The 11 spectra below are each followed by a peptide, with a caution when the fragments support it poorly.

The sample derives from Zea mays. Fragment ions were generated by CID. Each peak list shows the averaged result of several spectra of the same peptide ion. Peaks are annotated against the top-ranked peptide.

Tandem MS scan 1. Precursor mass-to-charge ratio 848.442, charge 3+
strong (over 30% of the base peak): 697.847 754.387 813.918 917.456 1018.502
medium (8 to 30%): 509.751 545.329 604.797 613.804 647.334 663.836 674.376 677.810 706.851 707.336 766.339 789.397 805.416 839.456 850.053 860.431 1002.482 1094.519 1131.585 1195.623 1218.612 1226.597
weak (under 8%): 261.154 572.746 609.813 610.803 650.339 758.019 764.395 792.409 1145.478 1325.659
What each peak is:
509.751 y10²⁺
545.329 y5
604.797 b11-H2O²⁺
609.813 y12²⁺
613.804 b11²⁺
650.339 y13-H2O²⁺
674.376 y6
697.847 b13-H2O²⁺
706.851 b13²⁺
754.387 b14-H2O²⁺
789.397 y7
805.416 b15-NH3²⁺
813.918 b15²⁺
860.431 y8
917.456 y9
1018.502 y10
1131.585 y11
1218.612 y12
1226.597 b11
1325.659 b12
Assignment: ARPPQEAIDTFVSITGADEVTAVR
Assignment confidence: 90%

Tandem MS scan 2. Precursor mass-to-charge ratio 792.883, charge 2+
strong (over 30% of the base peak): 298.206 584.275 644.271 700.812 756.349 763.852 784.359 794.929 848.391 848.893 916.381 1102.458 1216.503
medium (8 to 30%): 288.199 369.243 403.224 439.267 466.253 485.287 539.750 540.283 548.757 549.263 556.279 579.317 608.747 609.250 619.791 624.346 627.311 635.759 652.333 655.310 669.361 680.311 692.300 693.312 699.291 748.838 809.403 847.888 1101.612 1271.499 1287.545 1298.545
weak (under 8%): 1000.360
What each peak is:
288.199 y2
298.206 b3
369.243 b4
403.224 y3
540.283 y4
608.747 y9²⁺
609.250 y9²⁺ 13C
627.311 y5
635.759 y10-NH3²⁺
644.271 y10²⁺
652.333 b6-NH3
669.361 b6
692.300 y11-NH3²⁺
700.812 y11²⁺
748.838 y12-NH3²⁺
756.349 y6
784.359 parent-NH3²⁺
916.381 y7
1102.458 y8
1216.503 y9
1287.545 y10
Assignment: ALIANWC(cam)ESHDIR
Assignment confidence: 99%

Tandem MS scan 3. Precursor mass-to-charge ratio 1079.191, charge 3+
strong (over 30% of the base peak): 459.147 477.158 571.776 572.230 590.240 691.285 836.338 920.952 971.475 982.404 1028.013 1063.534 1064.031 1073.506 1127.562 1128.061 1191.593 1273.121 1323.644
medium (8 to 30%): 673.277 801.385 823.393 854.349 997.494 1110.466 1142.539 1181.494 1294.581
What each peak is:
459.147 b4-H2O
477.158 b4
571.776 y11²⁺
572.230 b5-H2O
590.240 b5
673.277 b6-H2O
691.285 b6
836.338 b7-H2O
854.349 b7
920.952 y18²⁺
971.475 y19²⁺
982.404 b8
1028.013 y20²⁺
1063.534 y21²⁺
1064.031 y21²⁺ 13C
1073.506 parent-NH3³⁺
1110.466 b9
1127.562 y22²⁺
1128.061 y22²⁺ 13C
1142.539 y11
1181.494 b10
1191.593 y23²⁺
1273.121 y24²⁺
1294.581 b11
1323.644 y25²⁺
Assignment: DMETITYQQAITPVSDTAKPPFPGAQDASR
Assignment confidence: 90%

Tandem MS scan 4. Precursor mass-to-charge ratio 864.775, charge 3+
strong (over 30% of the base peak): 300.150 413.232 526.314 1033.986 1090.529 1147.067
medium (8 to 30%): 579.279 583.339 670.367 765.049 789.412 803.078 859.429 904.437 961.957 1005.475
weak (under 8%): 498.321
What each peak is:
300.150 b3
413.232 b4
498.321 a5
526.314 b5
579.279 y5
583.339 b6
670.367 b7
765.049 y21³⁺
789.412 y7
904.437 y8
961.957 y17²⁺
1005.475 y18²⁺
1033.986 y19²⁺
1090.529 y20²⁺
1147.067 y21²⁺
Assignment: DAIIIGSPDSSHWPVIDPLPSYGR
Assignment confidence: 90%

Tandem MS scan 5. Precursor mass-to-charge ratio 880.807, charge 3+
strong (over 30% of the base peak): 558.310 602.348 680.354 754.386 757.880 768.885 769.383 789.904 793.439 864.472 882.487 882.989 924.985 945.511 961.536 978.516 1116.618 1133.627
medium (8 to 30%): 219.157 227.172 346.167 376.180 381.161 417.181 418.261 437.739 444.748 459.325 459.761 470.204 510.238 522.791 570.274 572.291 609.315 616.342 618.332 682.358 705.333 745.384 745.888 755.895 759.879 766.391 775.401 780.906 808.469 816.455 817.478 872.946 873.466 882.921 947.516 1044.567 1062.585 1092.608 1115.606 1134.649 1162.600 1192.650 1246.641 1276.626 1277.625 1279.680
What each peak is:
227.172 internal LL
417.181 internal PMST
522.791 b10-H2O²⁺
558.310 b11-H2O²⁺
609.315 y5
680.354 y6
745.384 y14-H2O²⁺
745.888 y14-H2O²⁺ 13C
754.386 y14²⁺
766.391 b15-H2O²⁺
775.401 b15²⁺
780.906 y15-H2O²⁺
789.904 y15²⁺
793.439 y7
864.472 y8
961.536 b9
978.516 y9
1044.567 b10-H2O
1062.585 b10
1115.606 b11-H2O
1116.618 b11-H2O 13C
1133.627 b11
1134.649 b11 13C
1192.650 y11
1279.680 y12
Assignment: ALELLHNAVTAPMSTLNAIAVEAYK
Assignment confidence: 99%

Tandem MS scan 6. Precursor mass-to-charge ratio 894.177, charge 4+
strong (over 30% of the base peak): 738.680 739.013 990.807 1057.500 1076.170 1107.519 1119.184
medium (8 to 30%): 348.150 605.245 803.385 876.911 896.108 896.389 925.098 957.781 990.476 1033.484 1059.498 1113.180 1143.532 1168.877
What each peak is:
348.150 b3
605.245 b6
738.680 y20³⁺
739.013 y20³⁺ 13C
803.385 b8
990.476 y27³⁺
990.807 y27³⁺ 13C
1033.484 y28³⁺
1076.170 y30³⁺
1107.519 y20²⁺
1119.184 y31³⁺
Assignment: AFEGAEVVFHMAAPDSSINNFHLHYGVNVDGTK
Assignment confidence: 60%

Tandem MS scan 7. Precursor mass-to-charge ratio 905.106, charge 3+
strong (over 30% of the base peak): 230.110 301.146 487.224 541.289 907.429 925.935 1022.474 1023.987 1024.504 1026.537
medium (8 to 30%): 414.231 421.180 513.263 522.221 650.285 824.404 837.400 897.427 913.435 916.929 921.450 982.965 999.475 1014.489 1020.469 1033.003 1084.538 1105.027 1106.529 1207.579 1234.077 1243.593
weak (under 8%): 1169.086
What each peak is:
230.110 y2
301.146 y3
421.180 internal YWA
487.224 y4
522.221 internal TYWA
541.289 b6
650.285 y5
824.404 b9-H2O
913.435 b10
916.929 b20-NH3²⁺
1023.987 b22-NH3²⁺
1024.504 b22-NH3²⁺ 13C
1026.537 b11
1105.027 b23-H2O²⁺
1234.077 b25-NH3²⁺
Assignment: AVAEAVATEALGMHNAGQAGLTYWAPN
Assignment confidence: 90%

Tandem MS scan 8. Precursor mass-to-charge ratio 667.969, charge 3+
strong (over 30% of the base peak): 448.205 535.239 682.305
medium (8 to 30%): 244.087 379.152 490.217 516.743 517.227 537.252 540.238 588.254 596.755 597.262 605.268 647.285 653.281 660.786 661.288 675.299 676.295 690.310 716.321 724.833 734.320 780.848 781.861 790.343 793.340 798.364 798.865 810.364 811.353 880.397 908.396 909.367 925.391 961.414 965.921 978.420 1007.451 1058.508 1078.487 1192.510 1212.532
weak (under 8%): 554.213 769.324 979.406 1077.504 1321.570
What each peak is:
244.087 b3
448.205 y4
490.217 internal VDQF
517.227 y5-H2O
535.239 y5
554.213 b5
588.254 b11-NH3²⁺
596.755 b11²⁺
597.262 b11²⁺ 13C
653.281 b6
660.786 b12²⁺
661.288 b12²⁺ 13C
675.299 y12²⁺
682.305 y6
716.321 y13-NH3²⁺
724.833 y13²⁺
734.320 b13²⁺
769.324 b14-NH3²⁺
790.343 b7
793.340 y7-NH3
798.364 y14²⁺
798.865 y14²⁺ 13C
810.364 y7
811.353 y7 13C
908.396 y16²⁺
925.391 y8
965.921 y17²⁺
978.420 b9
1192.510 b11
1212.532 y11
Assignment: AN(deam)GYFVHSTVDQFSGESR
Assignment confidence: 99%

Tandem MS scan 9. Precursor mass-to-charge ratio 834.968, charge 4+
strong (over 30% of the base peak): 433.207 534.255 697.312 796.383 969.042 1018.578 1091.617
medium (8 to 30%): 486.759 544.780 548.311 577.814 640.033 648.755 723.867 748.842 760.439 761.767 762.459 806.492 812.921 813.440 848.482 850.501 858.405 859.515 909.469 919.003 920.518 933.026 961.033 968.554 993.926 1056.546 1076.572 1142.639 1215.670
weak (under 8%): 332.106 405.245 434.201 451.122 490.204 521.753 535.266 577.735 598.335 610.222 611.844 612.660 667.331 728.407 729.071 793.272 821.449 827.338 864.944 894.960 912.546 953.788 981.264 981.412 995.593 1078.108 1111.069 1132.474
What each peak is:
433.207 y4
534.255 y5
535.266 y5 13C
697.312 y6
796.383 y7
812.921 b15²⁺
848.482 y15-NH3²⁺
909.469 y8
919.003 b17²⁺
968.554 b18²⁺
1056.546 y9
1091.617 b20²⁺
Assignment: ATFLASYIHSVVVHVVLVVFVFLVYTSGNR
Assignment confidence: 90%

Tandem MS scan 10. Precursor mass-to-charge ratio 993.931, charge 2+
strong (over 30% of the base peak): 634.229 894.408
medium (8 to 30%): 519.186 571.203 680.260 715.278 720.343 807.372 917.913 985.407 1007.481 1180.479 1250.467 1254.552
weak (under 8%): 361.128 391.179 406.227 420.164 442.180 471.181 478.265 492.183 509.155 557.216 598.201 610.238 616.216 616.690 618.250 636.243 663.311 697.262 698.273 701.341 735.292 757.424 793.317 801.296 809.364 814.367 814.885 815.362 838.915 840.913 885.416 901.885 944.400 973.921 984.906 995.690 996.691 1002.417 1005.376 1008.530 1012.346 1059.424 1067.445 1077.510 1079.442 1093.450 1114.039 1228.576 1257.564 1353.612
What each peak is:
361.128 b4
406.227 y4
616.216 b7-H2O
634.229 b7
663.311 y7
715.278 b8-H2O
720.343 y8
807.372 y9
894.408 y10
984.906 parent-H2O²⁺
985.407 parent-NH3²⁺
1007.481 y11
1093.450 b11
1180.479 b12
1254.552 y13
1353.612 y14
Assignment: DASSSDAVSC(cam)ISSGDAASTAK
Assignment confidence: 90%

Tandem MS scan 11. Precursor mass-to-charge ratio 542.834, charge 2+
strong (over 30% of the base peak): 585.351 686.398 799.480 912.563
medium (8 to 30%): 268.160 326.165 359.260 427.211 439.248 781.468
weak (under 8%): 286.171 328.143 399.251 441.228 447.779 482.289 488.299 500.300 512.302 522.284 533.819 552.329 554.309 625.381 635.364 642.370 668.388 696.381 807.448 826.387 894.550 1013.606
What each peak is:
268.160 b3-H2O
286.171 b3
326.165 internal PEV
328.143 internal TPE
359.260 y3
399.251 b4
427.211 internal TPEV
439.248 internal PEVL
441.228 internal LTPE
447.779 y8-H2O²⁺
482.289 b5-H2O
488.299 y4
500.300 b5
533.819 parent-H2O²⁺
585.351 y5
668.388 y6-H2O
686.398 y6
781.468 y7-H2O
799.480 y7
807.448 b8-H2O
894.550 y8-H2O
912.563 y8
1013.606 y9
Assignment: ATLLTPEVLK
Assignment confidence: 99%